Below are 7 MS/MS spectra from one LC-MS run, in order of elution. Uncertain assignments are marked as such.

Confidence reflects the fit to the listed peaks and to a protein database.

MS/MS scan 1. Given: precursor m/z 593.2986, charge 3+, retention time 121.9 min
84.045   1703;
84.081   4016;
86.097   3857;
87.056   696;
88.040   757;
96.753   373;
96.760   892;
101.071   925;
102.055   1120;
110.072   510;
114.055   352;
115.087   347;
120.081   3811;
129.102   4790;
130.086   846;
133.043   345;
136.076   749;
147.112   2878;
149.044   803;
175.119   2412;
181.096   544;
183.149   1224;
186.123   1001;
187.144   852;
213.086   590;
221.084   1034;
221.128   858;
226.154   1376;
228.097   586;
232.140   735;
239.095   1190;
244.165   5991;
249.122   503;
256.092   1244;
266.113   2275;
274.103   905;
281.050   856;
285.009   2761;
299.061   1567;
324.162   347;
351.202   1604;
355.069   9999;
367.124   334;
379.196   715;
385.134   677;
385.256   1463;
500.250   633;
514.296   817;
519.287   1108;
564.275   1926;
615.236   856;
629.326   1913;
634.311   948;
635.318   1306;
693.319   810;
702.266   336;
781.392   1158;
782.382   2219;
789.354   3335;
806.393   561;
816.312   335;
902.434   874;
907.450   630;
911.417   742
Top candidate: M(+15.99)KPQEQITLEPYER
How sure: fairly high, 90%
Molecular formula: C77H124N20O26S
Bonds covered: 4 of 13
Measured neutral mass: 1776.874 Da
Peaks accounted for:
84.045   1703 "E-H2O immonium";
84.081   4016 "K-NH3 immonium";
86.097   3857 "L/I immonium";
87.056   696 "unassigned";
88.040   757 "unassigned";
96.753   373 "unassigned";
96.760   892 "unassigned";
101.071   925 "Q immonium";
102.055   1120 "E immonium";
110.072   510 "unassigned";
114.055   352 "unassigned";
115.087   347 "unassigned";
120.081   3811 "unassigned";
129.102   4790 "unassigned";
130.086   846 "unassigned";
133.043   345 "unassigned";
136.076   749 "Y immonium";
147.112   2878 "unassigned";
149.044   803 "unassigned";
175.119   2412 "y1";
181.096   544 "unassigned";
183.149   1224 "unassigned";
186.123   1001 "unassigned";
187.144   852 "unassigned";
213.086   590 "unassigned";
221.084   1034 "unassigned";
221.128   858 "unassigned";
226.154   1376 "unassigned";
228.097   586 "unassigned";
232.140   735 "unassigned";
239.095   1190 "unassigned";
244.165   5991 "unassigned";
249.122   503 "unassigned";
256.092   1244 "unassigned";
266.113   2275 "unassigned";
274.103   905 "unassigned";
281.050   856 "unassigned";
285.009   2761 "unassigned";
299.061   1567 "unassigned";
324.162   347 "unassigned";
351.202   1604 "unassigned";
355.069   9999 "unassigned";
367.124   334 "unassigned";
379.196   715 "unassigned";
385.134   677 "unassigned";
385.256   1463 "unassigned";
500.250   633 "unassigned";
514.296   817 "unassigned";
519.287   1108 "unassigned";
564.275   1926 "y4";
615.236   856 "unassigned";
629.326   1913 "unassigned";
634.311   948 "unassigned";
635.318   1306 "unassigned";
693.319   810 "y5";
702.266   336 "unassigned";
781.392   1158 "unassigned";
782.382   2219 "unassigned";
789.354   3335 "unassigned";
806.393   561 "unassigned";
816.312   335 "unassigned";
902.434   874 "unassigned";
907.450   630 "y7";
911.417   742 "unassigned"

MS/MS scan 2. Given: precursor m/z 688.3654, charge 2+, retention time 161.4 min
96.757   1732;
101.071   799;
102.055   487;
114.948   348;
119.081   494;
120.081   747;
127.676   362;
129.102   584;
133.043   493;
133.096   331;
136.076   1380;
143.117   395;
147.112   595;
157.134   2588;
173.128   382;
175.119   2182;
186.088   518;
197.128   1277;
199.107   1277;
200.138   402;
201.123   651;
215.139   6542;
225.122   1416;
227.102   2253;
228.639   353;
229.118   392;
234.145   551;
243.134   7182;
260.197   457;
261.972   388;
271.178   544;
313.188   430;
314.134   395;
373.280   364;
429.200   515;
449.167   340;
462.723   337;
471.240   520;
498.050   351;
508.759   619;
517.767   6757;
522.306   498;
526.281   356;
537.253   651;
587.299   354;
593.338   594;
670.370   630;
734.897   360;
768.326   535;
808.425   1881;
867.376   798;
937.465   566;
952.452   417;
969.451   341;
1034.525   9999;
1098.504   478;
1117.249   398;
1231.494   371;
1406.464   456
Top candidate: EIVPESQAALYR
How sure: high, 99%
Molecular formula: C61H98N16O20
Bonds covered: 7 of 11
Measured neutral mass: 1374.716 Da
Peaks accounted for:
96.757   1732 "unassigned";
101.071   799 "Q immonium";
102.055   487 "a1";
114.948   348 "unassigned";
119.081   494 "unassigned";
120.081   747 "unassigned";
127.676   362 "unassigned";
129.102   584 "unassigned";
133.043   493 "unassigned";
133.096   331 "unassigned";
136.076   1380 "Y immonium";
143.117   395 "unassigned";
147.112   595 "unassigned";
157.134   2588 "unassigned";
173.128   382 "unassigned";
175.119   2182 "y1";
186.088   518 "unassigned";
197.128   1277 "VP internal";
199.107   1277 "PE-CO internal";
200.138   402 "unassigned";
201.123   651 "unassigned";
215.139   6542 "a2";
225.122   1416 "b2-H2O";
227.102   2253 "PE internal";
228.639   353 "unassigned";
229.118   392 "unassigned";
234.145   551 "unassigned";
243.134   7182 "b2";
260.197   457 "unassigned";
261.972   388 "unassigned";
271.178   544 "unassigned";
313.188   430 "unassigned";
314.134   395 "PES internal";
373.280   364 "unassigned";
429.200   515 "unassigned";
449.167   340 "unassigned";
462.723   337 "unassigned";
471.240   520 "unassigned";
498.050   351 "unassigned";
508.759   619 "y9-H2O++";
517.767   6757 "y9++";
522.306   498 "y4";
526.281   356 "unassigned";
537.253   651 "unassigned";
587.299   354 "unassigned";
593.338   594 "y5";
670.370   630 "unassigned";
734.897   360 "unassigned";
768.326   535 "unassigned";
808.425   1881 "y7";
867.376   798 "unassigned";
937.465   566 "y8";
952.452   417 "unassigned";
969.451   341 "unassigned";
1034.525   9999 "y9";
1098.504   478 "unassigned";
1117.249   398 "unassigned";
1231.494   371 "unassigned";
1406.464   456 "unassigned"

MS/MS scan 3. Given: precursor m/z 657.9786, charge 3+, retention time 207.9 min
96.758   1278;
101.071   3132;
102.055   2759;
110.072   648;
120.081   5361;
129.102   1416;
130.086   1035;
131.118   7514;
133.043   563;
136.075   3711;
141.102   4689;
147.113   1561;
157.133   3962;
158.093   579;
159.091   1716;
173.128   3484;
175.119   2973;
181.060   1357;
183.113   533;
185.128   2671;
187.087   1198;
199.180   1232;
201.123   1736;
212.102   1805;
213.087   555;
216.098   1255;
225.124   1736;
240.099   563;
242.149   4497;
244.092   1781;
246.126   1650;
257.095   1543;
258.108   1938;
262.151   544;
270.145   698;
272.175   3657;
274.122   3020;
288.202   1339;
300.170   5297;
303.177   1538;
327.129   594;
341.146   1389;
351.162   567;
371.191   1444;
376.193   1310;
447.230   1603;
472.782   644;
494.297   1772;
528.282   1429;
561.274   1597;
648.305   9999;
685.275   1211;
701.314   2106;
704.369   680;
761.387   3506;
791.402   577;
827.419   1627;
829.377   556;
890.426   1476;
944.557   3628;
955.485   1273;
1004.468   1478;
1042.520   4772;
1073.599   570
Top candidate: SLGYAYVNFQQPNDAER
How sure: fairly high, 90%
Molecular formula: C87H126N24O29
Bonds covered: 4 of 16
Measured neutral mass: 1970.914 Da
Peaks accounted for:
96.758   1278 "unassigned";
101.071   3132 "Q immonium";
102.055   2759 "E immonium";
110.072   648 "unassigned";
120.081   5361 "F immonium";
129.102   1416 "unassigned";
130.086   1035 "unassigned";
131.118   7514 "unassigned";
133.043   563 "unassigned";
136.075   3711 "Y immonium";
141.102   4689 "unassigned";
147.113   1561 "unassigned";
157.133   3962 "unassigned";
158.093   579 "y1-NH3";
159.091   1716 "unassigned";
173.128   3484 "a2";
175.119   2973 "y1";
181.060   1357 "unassigned";
183.113   533 "b2-H2O";
185.128   2671 "unassigned";
187.087   1198 "unassigned";
199.180   1232 "unassigned";
201.123   1736 "b2";
212.102   1805 "unassigned";
213.087   555 "unassigned";
216.098   1255 "unassigned";
225.124   1736 "unassigned";
240.099   563 "unassigned";
242.149   4497 "unassigned";
244.092   1781 "unassigned";
246.126   1650 "unassigned";
257.095   1543 "unassigned";
258.108   1938 "unassigned";
262.151   544 "unassigned";
270.145   698 "unassigned";
272.175   3657 "unassigned";
274.122   3020 "unassigned";
288.202   1339 "unassigned";
300.170   5297 "unassigned";
303.177   1538 "unassigned";
327.129   594 "unassigned";
341.146   1389 "unassigned";
351.162   567 "y6++";
371.191   1444 "unassigned";
376.193   1310 "unassigned";
447.230   1603 "unassigned";
472.782   644 "unassigned";
494.297   1772 "unassigned";
528.282   1429 "unassigned";
561.274   1597 "unassigned";
648.305   9999 "unassigned";
685.275   1211 "unassigned";
701.314   2106 "y6";
704.369   680 "unassigned";
761.387   3506 "unassigned";
791.402   577 "unassigned";
827.419   1627 "unassigned";
829.377   556 "y7";
890.426   1476 "unassigned";
944.557   3628 "unassigned";
955.485   1273 "unassigned";
1004.468   1478 "unassigned";
1042.520   4772 "unassigned";
1073.599   570 "unassigned"
Apparently also in the isolation window: IWLDPNETNEISNANSR [z=3] - y2 262.15, b2 300.17, y3 376.19, y4 447.23, b4 528.28, y5 561.27, y6 648.31, y7 761.39, y8 890.43, y9 1004.47

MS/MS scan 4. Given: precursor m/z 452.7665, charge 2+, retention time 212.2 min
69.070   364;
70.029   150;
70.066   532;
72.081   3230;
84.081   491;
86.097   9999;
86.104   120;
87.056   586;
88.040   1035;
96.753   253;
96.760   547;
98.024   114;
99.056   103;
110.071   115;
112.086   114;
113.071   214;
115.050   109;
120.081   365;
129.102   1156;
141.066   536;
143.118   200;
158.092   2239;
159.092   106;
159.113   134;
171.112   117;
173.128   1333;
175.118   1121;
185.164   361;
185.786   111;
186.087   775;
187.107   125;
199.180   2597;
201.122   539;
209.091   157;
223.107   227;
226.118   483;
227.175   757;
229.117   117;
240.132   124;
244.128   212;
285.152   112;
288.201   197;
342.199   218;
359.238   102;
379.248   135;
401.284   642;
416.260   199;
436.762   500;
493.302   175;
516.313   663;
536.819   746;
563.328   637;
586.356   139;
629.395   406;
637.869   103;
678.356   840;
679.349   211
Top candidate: ILDFGLAR
How sure: high, 98%
Molecular formula: C42H69N11O11
Bonds covered: 5 of 7
Measured neutral mass: 903.518 Da
Peaks accounted for:
69.070   364 "unassigned";
70.029   150 "unassigned";
70.066   532 "unassigned";
72.081   3230 "unassigned";
84.081   491 "unassigned";
86.097   9999 "L/I immonium";
86.104   120 "unassigned";
87.056   586 "unassigned";
88.040   1035 "D immonium";
96.753   253 "unassigned";
96.760   547 "unassigned";
98.024   114 "unassigned";
99.056   103 "unassigned";
110.071   115 "unassigned";
112.086   114 "R-NH3 immonium";
113.071   214 "unassigned";
115.050   109 "unassigned";
120.081   365 "F immonium";
129.102   1156 "unassigned";
141.066   536 "unassigned";
143.118   200 "GL-CO internal";
158.092   2239 "y1-NH3";
159.092   106 "unassigned";
159.113   134 "unassigned";
171.112   117 "GL internal";
173.128   1333 "unassigned";
175.118   1121 "y1";
185.164   361 "unassigned";
185.786   111 "unassigned";
186.087   775 "unassigned";
187.107   125 "unassigned";
199.180   2597 "a2";
201.122   539 "LD-CO internal";
209.091   157 "unassigned";
223.107   227 "unassigned";
226.118   483 "unassigned";
227.175   757 "b2";
229.117   117 "LD internal";
240.132   124 "unassigned";
244.128   212 "unassigned";
285.152   112 "unassigned";
288.201   197 "unassigned";
342.199   218 "b3";
359.238   102 "y3";
379.248   135 "unassigned";
401.284   642 "unassigned";
416.260   199 "y4";
436.762   500 "unassigned";
493.302   175 "unassigned";
516.313   663 "unassigned";
536.819   746 "unassigned";
563.328   637 "y5";
586.356   139 "unassigned";
629.395   406 "unassigned";
637.869   103 "unassigned";
678.356   840 "y6";
679.349   211 "unassigned"

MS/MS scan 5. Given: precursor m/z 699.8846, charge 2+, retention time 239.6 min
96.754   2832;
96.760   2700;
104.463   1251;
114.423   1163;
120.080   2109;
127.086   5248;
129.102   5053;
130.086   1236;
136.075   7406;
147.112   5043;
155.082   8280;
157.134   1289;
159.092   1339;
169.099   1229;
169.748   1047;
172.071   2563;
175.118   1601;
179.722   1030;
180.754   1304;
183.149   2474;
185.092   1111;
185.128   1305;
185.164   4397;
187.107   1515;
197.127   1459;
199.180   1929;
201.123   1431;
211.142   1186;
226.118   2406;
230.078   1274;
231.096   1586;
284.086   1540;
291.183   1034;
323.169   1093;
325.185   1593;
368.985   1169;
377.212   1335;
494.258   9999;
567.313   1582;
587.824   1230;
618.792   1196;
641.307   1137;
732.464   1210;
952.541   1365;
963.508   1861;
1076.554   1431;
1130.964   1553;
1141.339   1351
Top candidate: GPAPLNLEIPSYK
How sure: high, 99%
Molecular formula: C65H103N15O19
Bonds covered: 6 of 12
Measured neutral mass: 1397.755 Da
Peaks accounted for:
96.754   2832 "unassigned";
96.760   2700 "unassigned";
104.463   1251 "unassigned";
114.423   1163 "unassigned";
120.080   2109 "unassigned";
127.086   5248 "a2";
129.102   5053 "y1-H2O";
130.086   1236 "y1-NH3";
136.075   7406 "Y immonium";
147.112   5043 "y1";
155.082   8280 "b2";
157.134   1289 "unassigned";
159.092   1339 "unassigned";
169.099   1229 "unassigned";
169.748   1047 "unassigned";
172.071   2563 "unassigned";
175.118   1601 "unassigned";
179.722   1030 "unassigned";
180.754   1304 "unassigned";
183.149   2474 "unassigned";
185.092   1111 "unassigned";
185.128   1305 "unassigned";
185.164   4397 "unassigned";
187.107   1515 "unassigned";
197.127   1459 "unassigned";
199.180   1929 "unassigned";
201.123   1431 "unassigned";
211.142   1186 "unassigned";
226.118   2406 "b3";
230.078   1274 "unassigned";
231.096   1586 "unassigned";
284.086   1540 "unassigned";
291.183   1034 "unassigned";
323.169   1093 "b4";
325.185   1593 "PLN internal";
368.985   1169 "unassigned";
377.212   1335 "unassigned";
494.258   9999 "y4";
567.313   1582 "PLNLE internal";
587.824   1230 "unassigned";
618.792   1196 "unassigned";
641.307   1137 "unassigned";
732.464   1210 "unassigned";
952.541   1365 "unassigned";
963.508   1861 "y8";
1076.554   1431 "unassigned";
1130.964   1553 "unassigned";
1141.339   1351 "unassigned"

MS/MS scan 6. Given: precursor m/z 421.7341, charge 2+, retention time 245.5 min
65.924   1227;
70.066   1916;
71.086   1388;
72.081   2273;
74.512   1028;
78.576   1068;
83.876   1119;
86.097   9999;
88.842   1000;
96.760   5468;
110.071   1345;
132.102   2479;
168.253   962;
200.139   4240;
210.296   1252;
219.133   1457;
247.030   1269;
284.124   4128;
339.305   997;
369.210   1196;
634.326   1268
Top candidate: GVPQIEVT
How sure: low, 60%
Measured neutral mass: 841.454 Da
Peaks accounted for:
65.924   1227 "unassigned";
70.066   1916 "P immonium";
71.086   1388 "unassigned";
72.081   2273 "V immonium";
74.512   1028 "unassigned";
78.576   1068 "unassigned";
83.876   1119 "unassigned";
86.097   9999 "L/I immonium";
88.842   1000 "unassigned";
96.760   5468 "unassigned";
110.071   1345 "unassigned";
132.102   2479 "unassigned";
168.253   962 "unassigned";
200.139   4240 "unassigned";
210.296   1252 "unassigned";
219.133   1457 "y2";
247.030   1269 "unassigned";
284.124   4128 "unassigned";
339.305   997 "unassigned";
369.210   1196 "unassigned";
634.326   1268 "unassigned"

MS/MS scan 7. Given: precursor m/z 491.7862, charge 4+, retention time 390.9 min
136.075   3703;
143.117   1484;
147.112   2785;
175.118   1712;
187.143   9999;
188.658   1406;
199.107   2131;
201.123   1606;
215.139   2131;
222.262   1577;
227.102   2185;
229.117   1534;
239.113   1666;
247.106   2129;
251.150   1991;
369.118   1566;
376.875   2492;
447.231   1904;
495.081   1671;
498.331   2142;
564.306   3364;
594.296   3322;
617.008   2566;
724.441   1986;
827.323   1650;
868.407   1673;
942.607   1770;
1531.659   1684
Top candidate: KKGLAPEIPEDLYHLIK
How sure: fairly high, 90%
Molecular formula: C92H150N22O25
Bonds covered: 5 of 16
Measured neutral mass: 1963.116 Da
Peaks accounted for:
136.075   3703 "Y immonium";
143.117   1484 "unassigned";
147.112   2785 "y1";
175.118   1712 "unassigned";
187.143   9999 "y3++";
188.658   1406 "unassigned";
199.107   2131 "unassigned";
201.123   1606 "unassigned";
215.139   2131 "unassigned";
222.262   1577 "unassigned";
227.102   2185 "unassigned";
229.117   1534 "unassigned";
239.113   1666 "unassigned";
247.106   2129 "unassigned";
251.150   1991 "unassigned";
369.118   1566 "unassigned";
376.875   2492 "unassigned";
447.231   1904 "unassigned";
495.081   1671 "unassigned";
498.331   2142 "b5";
564.306   3364 "y9++";
594.296   3322 "unassigned";
617.008   2566 "unassigned";
724.441   1986 "b7";
827.323   1650 "unassigned";
868.407   1673 "unassigned";
942.607   1770 "unassigned";
1531.659   1684 "unassigned"

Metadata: Species sampled: Trichoplax sp. H2. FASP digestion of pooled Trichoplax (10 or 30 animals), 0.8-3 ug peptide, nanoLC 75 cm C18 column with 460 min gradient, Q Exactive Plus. Sample details: material: whole animals. Digestion protease: trypsin. Fragmented using HCD.